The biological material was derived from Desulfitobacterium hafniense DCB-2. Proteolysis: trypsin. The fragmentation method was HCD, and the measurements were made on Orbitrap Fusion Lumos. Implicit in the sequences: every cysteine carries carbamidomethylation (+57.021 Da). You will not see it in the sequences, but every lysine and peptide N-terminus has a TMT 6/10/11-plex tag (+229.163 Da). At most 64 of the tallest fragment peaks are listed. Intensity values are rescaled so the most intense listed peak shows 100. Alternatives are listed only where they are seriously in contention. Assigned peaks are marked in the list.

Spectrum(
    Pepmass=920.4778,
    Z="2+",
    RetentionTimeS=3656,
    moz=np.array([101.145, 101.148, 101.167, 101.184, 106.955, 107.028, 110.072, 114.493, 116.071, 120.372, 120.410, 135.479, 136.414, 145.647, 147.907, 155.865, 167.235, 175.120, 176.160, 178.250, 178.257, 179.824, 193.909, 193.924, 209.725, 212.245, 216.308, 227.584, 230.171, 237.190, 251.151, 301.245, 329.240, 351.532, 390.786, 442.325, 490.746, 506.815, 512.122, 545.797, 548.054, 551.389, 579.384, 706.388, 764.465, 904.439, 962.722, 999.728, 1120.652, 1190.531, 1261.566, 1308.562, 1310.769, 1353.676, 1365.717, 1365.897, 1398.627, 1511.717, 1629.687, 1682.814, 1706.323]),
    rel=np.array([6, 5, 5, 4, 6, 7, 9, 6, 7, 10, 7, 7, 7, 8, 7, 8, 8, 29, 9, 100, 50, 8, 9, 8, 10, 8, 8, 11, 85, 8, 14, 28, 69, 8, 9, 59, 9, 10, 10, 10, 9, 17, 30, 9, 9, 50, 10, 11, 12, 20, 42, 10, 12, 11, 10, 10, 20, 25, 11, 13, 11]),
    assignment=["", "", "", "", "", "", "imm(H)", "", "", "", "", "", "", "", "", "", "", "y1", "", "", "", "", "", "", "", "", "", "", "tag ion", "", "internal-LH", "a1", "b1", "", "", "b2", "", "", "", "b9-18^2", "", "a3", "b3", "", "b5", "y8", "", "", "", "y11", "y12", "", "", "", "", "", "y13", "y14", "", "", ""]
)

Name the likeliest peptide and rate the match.
VLHANGDATGEEIER
Confidence: 0.99